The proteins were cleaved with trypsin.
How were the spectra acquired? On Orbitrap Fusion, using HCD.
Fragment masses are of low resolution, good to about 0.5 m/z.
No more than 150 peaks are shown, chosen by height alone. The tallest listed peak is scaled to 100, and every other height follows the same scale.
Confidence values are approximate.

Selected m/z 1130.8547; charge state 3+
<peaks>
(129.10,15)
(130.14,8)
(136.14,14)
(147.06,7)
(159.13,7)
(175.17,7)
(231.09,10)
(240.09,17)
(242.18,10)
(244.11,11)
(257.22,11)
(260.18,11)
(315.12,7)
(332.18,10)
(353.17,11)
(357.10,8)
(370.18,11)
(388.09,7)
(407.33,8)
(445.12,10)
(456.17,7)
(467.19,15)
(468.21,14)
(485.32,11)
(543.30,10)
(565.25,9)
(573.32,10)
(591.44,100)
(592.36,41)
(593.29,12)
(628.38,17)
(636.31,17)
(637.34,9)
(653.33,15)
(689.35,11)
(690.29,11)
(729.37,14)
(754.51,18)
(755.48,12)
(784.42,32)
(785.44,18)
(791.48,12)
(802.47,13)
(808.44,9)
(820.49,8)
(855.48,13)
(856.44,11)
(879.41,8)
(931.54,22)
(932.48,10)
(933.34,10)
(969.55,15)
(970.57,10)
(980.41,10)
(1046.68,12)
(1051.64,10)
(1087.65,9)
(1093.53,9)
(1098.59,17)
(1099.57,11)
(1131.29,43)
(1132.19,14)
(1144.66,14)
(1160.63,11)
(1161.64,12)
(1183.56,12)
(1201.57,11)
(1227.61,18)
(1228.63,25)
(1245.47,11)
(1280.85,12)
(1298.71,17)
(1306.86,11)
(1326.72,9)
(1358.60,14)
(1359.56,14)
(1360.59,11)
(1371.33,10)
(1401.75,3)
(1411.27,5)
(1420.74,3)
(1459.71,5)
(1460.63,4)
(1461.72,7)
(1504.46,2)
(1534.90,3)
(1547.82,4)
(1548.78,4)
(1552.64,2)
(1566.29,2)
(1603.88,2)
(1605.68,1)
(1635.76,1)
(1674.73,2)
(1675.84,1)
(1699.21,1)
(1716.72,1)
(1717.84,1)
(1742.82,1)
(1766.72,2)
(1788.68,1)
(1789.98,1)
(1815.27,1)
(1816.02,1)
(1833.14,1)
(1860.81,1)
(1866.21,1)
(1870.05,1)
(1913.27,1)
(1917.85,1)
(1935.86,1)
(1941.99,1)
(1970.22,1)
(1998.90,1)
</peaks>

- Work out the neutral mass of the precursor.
  3389.542 Da. Working: subtract the proton mass 1.00728 from the m/z, then multiply by 3.

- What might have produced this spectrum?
  QQIDPAMFDQAQTEIQSTMEENTYPSFLK (0.99)

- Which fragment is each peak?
  y1 147.06, y2 260.18, y3 407.33, y5 591.44, y6 754.51, y7 855.48, y8 969.55, y9 1098.59, y10 1227.61, y11 1358.60, y12 1459.71, y14 1674.73, b2 257.22, b3 370.18, b4 485.32, b6 653.33, b7 784.42, b8 931.54, b11 1245.47, b14 1603.88, b14²⁺ 802.47, b27²⁺ 1566.29, y2-H2O 242.18, b2-NH3 240.09, b3-NH3 353.17, b4-H2O 467.19, b5-NH3 565.25, b6-NH3 636.31, b11-NH3 1228.63, y1-H2O or b2²⁺ 129.10, imm Y 136.14, y5+i 592.36, b6-NH3+i 637.34, b7+i 785.44, b8+i 932.48, y8+i 970.57, y9+i 1099.57, y11+i 1359.56, y12+i 1460.63, y14+i 1675.84